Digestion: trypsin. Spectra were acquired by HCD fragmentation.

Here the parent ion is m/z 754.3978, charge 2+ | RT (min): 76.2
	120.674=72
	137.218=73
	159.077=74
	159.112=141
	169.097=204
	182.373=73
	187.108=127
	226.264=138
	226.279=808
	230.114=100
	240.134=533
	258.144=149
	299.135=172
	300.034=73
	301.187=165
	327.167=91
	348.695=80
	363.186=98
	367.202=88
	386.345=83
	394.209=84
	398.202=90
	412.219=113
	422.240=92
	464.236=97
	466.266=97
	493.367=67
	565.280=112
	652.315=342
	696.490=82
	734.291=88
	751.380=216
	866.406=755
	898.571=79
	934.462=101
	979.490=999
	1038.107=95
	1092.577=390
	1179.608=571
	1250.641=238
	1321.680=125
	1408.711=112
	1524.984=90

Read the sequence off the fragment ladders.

A neutral mass of 1506.781 Da follows from the precursor at m/z 754.3978 with charge 2+.

Here is the y series, read from the C-terminus and starting from water plus a proton (19.018):
y 363.186: +344.168 = a gap (residues unknown)
y 464.236: +101.050 = T
y 565.280: +101.044 = T
y 652.315: +87.035 = S
y 751.380: +99.065 = V
y 866.406: +115.026 = D
y 979.490: +113.084 = L/I
y 1092.577: +113.087 = L/I
y 1179.608: +87.031 = S
y 1250.641: +71.033 = A
y 1321.680: +71.039 = A
y 1408.711: +87.031 = S
From the last y ion to the intact peptide (MH+): 99.08 = V

b series read N-terminus first; origin at a proton (1.007):
b2 187.108: +186.101 = maybe S + V; order not shown
b3 258.144: +71.036 = A

Together the steps give VSAASLLDVSTT[344.168 Da], with each open stretch written as its mass. L stands for leucine or isoleucine, which have the same mass.

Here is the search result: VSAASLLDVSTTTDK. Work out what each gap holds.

344.168 Da is TDK, whose residues add up to 344.170.
Whole peptide: calculated 1506.778 Da, measured 1506.781.

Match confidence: high, 99%
Peak identities:
mz,ion
159.08,int SA
159.11,a2
169.10,b2-H2O
187.11,b2
230.11,int SAA
240.13,b3-H2O
258.14,b3
363.19,y3
398.20,b5-H2O
464.24,y4
565.28,y5
652.32,y6
751.38,y7
866.41,y8
979.49,y9
1092.58,y10
1179.61,y11
1250.64,y12
1321.68,y13
1408.71,y14